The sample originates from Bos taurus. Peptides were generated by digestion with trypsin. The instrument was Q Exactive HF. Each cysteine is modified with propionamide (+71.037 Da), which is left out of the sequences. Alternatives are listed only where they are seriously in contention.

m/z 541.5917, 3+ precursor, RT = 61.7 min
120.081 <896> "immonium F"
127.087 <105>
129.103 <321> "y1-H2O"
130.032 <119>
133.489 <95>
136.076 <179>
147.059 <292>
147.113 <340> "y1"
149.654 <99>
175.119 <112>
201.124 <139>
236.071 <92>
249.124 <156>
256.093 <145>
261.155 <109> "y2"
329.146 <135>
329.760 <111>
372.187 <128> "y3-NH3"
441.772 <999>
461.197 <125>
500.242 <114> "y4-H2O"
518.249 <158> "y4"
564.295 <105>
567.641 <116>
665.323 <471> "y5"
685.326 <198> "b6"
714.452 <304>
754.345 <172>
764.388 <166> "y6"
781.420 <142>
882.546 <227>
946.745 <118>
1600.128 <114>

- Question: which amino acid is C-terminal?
  K = lysine.

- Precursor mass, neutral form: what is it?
  Neutral mass: 1621.753 Da; formula: (m/z − 1.00728) × 3.

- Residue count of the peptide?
  Number of residues: 13.

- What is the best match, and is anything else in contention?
  TLHDAFCVFEQNK
Certainty: almost certain, 99%

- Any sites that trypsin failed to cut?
  No missed cleavages.